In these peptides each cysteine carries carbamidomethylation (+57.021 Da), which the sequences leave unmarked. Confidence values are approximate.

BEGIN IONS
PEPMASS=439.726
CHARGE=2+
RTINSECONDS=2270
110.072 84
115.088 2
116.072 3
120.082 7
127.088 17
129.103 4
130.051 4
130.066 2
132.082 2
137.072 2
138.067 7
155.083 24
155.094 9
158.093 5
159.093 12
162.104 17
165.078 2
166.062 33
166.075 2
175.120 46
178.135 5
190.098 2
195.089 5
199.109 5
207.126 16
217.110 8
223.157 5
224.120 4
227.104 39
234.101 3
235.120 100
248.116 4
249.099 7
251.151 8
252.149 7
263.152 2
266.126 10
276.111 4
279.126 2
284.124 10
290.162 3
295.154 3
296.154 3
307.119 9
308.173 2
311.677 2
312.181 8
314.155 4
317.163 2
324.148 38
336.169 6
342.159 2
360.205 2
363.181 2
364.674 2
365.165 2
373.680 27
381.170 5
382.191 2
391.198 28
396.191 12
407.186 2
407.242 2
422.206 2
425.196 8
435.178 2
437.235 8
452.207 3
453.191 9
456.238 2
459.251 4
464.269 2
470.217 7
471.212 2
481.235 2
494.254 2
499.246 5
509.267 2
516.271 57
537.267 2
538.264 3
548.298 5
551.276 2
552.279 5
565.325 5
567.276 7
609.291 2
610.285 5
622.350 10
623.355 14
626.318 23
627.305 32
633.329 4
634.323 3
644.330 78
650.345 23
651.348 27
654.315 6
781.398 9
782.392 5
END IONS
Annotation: 110.072 (immonium H) | 120.082 (immonium F) | 158.093 (y1-NH3) | 175.120 (y1) | 207.126 (a2) | 217.110 (b2-H2O) | 235.120 (b2) | 266.126 (internal HQ) | 295.154 (y2-NH3) | 312.181 (y2) | 314.155 (y5-NH3^2) | 342.159 (internal GFH) | 363.181 (b3) | 391.198 (y6^2) | 459.251 (y3) | 470.217 (internal HQGF) | 499.246 (y4-NH3) | 516.271 (y4) | 567.276 (b5) | 627.305 (y5-NH3) | 644.330 (y5) | 781.398 (y6)
Best match: PHQGFHR
Confidence: 0.99
Formula: C39H55N15O9
Protein: Arylsulfatase A (ARSA, P15289)
Protein positions: 137-143
Taxon: Homo sapiens
Residues whose order the peaks leave open: none

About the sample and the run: The analysed material came from Homo sapiens. Fragmentation mode: HCD.